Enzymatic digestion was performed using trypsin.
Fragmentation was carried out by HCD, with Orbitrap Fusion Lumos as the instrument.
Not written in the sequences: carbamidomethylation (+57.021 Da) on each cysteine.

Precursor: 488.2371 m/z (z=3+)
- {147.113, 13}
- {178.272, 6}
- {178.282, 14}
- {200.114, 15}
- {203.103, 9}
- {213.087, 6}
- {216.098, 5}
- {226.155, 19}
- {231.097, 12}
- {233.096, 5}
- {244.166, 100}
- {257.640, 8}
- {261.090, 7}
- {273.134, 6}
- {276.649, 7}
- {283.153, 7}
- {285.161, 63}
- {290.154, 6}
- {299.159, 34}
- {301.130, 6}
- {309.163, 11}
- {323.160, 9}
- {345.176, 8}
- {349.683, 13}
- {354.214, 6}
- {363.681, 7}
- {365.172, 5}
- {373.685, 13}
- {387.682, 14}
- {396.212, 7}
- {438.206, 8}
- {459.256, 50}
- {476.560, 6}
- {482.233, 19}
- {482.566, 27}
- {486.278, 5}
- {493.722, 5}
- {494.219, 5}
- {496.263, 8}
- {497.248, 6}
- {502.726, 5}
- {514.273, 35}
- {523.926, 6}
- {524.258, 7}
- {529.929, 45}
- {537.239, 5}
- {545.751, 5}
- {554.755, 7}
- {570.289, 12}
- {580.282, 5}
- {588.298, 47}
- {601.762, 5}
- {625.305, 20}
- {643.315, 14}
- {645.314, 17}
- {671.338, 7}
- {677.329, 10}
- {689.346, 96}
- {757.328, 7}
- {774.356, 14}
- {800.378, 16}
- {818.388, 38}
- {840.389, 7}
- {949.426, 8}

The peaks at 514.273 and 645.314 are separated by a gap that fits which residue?
Peak-to-peak difference 131.041; matches methionine (M), residue mass 131.040.

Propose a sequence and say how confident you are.
[Carbamyl]-RKGEMETESQPK
Confidence in the match: strong

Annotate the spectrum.
y2+ = 244.166, y6+ = 689.346, y4+ = 459.256, y5+ = 588.298, y7+ = 818.388, b4+ = 514.273, precursor-NH3+++ = 482.566, precursor-H2O+++ = 482.233, y2-H2O+ = 226.155, b5+ = 645.314, y7-H2O+ = 800.378, b1+ = 200.114, b6+ = 774.356, b6++ = 387.682, y1+ = 147.113, y5-H2O+ = 570.289, int(ET) = 231.097, b5++ = 323.160, int(ET-CO) = 203.103, b7++ = 438.206, b4-H2O+ = 496.263, y6++ = 345.176, b4++ = 257.640, y8+ = 949.426, b6-NH3+ = 757.328, y6-H2O+ = 671.338, int(EM) = 261.090, b4-NH3+ = 497.248, y3-H2O+ = 354.214, int(ET-H2O) = 213.087, b9-H2O++ = 537.239, b8-NH3++ = 494.219, b10-NH3++ = 601.762, b8++ = 502.726, b8-H2O++ = 493.722, int(EM-CO) = 233.096, a4+ = 486.278, int(SQ) = 216.098